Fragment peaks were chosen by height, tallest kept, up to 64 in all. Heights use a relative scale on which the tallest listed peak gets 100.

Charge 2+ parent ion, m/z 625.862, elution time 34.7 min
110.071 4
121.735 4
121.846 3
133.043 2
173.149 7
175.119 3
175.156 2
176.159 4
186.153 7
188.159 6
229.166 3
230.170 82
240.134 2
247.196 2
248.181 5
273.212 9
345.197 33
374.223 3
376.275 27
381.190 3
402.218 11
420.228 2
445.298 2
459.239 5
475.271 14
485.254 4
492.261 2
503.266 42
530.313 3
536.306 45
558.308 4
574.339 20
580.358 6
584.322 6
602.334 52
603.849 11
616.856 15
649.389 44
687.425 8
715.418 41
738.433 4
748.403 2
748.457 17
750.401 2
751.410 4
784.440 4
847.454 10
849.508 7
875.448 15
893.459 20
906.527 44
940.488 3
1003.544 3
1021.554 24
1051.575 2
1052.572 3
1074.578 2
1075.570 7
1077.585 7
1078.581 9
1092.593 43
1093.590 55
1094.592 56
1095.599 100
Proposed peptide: [TMT6plex]-DGTVLC[Carbamidomethyl]K[TMT6plex] (prob. 0.99)
Modified residues: a TMT 6/10/11-plex tag on the N-terminus, carbamidomethylation on C6 and a TMT 6/10/11-plex tag on K7
Elemental formula: C48[13C]8H97N11[15N]2O16S
Matched intensity: 55%
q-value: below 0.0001
Neutral mass: 1249.709 Da
Ions assigned: {"cleaved tag": 230.170, "b4": 602.334, "y2": 536.306, "y6": 906.527, "y3": 649.389, "b3": 503.266, "b5": 715.418, "b1": 345.197, "y1": 376.275, "a4": 574.339, "y4": 748.457, "precursor-H2O²⁺": 616.856, "b6": 875.448, "a3": 475.271, "b2": 402.218, "a6": 847.454, "a5": 687.425, "y5": 849.508, "b4-H2O": 584.322, "b3-H2O": 485.254, "a2": 374.223, "immonium C(cam)": 133.043}

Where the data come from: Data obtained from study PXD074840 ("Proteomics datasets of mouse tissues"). Derived from Mus musculus. Tissue lysis in RIPA, acetone precipitation, trypsin digestion, TMT11plex labelling, ZIC-HILIC glycopeptide enrichment; Vanquish Neo nanoLC, Orbitrap Exploris 240, DDA stepped HCD. The sample: strain: C57BL/6N; sex: male and female mixed in TMT set. Proteolysis was carried out with trypsin. Spectra from Orbitrap Exploris 240, fragmentation method HCD.